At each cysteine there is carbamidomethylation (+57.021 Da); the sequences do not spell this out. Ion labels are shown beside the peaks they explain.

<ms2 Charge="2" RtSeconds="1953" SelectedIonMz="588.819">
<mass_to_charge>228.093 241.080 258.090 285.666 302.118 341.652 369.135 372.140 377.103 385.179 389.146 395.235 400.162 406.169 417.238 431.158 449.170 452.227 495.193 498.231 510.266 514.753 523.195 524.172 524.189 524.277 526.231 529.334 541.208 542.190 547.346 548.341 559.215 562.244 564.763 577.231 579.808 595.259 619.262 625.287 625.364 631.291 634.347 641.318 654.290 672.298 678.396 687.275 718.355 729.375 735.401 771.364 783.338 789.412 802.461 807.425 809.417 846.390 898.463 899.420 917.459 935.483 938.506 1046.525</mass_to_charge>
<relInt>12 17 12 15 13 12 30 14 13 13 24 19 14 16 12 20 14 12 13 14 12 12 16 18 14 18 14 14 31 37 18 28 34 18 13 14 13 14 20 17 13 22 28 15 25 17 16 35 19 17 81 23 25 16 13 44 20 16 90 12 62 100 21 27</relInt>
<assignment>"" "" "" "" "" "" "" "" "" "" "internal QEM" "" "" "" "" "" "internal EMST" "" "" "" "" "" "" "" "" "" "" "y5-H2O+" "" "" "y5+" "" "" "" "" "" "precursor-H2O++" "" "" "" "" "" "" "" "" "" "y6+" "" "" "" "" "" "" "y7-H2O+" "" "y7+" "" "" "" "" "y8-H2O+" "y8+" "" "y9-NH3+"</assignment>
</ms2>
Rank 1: LQQEMSTIVK
Chance of being right: 0.90
Modifications: none
Calculated monoisotopic mass: 1175.6220 Da
Backbone bonds with an ion: 4 of 9
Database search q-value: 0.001
Neutral mass: 1175.623 Da
Order taken from the database: L1-Q2, S6-K10

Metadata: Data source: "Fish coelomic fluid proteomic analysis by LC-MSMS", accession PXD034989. Protein cleavage by trypsin. Acquisition was done on timsTOF Pro.